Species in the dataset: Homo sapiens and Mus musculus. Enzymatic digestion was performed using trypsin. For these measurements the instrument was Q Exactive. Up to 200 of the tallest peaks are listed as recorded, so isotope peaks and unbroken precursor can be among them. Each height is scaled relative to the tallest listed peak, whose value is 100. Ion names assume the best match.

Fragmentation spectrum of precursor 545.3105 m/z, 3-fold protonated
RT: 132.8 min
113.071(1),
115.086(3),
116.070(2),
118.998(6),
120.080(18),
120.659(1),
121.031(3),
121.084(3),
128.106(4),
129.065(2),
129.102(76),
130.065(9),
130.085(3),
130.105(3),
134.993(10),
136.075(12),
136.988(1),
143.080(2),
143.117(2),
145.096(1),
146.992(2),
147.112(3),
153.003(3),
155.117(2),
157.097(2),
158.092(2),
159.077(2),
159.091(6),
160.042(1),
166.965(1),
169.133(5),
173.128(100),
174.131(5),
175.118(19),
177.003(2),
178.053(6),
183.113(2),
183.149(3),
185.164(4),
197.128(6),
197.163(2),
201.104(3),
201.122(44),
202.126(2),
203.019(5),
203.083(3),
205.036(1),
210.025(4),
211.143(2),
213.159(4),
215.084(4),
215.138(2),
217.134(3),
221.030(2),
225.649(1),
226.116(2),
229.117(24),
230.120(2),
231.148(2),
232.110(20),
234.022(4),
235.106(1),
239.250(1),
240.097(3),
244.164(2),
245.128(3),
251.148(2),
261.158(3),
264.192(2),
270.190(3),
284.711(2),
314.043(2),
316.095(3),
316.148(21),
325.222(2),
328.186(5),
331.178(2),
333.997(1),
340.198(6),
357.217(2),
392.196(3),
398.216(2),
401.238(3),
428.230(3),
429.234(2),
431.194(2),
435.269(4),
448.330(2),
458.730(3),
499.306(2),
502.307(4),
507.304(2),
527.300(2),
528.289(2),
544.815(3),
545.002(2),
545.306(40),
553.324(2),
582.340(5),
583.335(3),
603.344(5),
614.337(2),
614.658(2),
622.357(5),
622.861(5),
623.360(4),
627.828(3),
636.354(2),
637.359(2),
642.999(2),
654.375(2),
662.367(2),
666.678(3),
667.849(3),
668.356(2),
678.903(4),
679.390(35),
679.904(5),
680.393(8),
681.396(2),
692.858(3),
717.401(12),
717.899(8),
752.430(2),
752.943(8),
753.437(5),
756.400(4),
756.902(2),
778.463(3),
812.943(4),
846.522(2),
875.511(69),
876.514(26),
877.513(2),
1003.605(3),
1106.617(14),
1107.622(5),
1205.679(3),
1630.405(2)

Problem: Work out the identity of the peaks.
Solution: 175.118: y1, 435.269: y3, 582.340: y4, 679.390: y5, 340.198: y5(2+), 778.463: y6, 875.511: y7, 1003.605: y8, 502.307: y8(2+), 1106.617: y9, 1205.679: y10, 603.344: y10(2+), 717.401: y12(2+), 201.122: b2, 316.148: b3, 158.092: y1-17, 270.190: y2-18, 662.367: y5-17, 183.113: b2-18, 173.128: a2, 545.306: prec(3+), 169.133: int(PV-28), 185.164: int(IV-28), 197.128: int(PV), 203.083: int(VC), 213.159: int(IV), 217.134: int(PF-28), 229.117: int(LD), 232.110: int(CK), 245.128: int(PF), 261.158: int(FL), 325.222: int(KPV), 328.186: int(DIV), 331.178: int(VCK), 392.196: int(PFF), 428.230: int(VCKP), 431.194: int(DIVC), 120.080: immonium F, 121.084: immonium F iso1, 174.131: a2 iso1, 202.126: b2 iso1, 230.120: int(LD) iso1, 680.393: y5 iso1, 681.396: y5 iso2, 717.899: y12(2+) iso1, 876.514: y7 iso1, 877.513: y7 iso2, 1107.622: y9 iso1

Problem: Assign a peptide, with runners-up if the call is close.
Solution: SLDIVCKPVPFFLR
Certainty: 0.99

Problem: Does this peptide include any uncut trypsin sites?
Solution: Zero missed sites.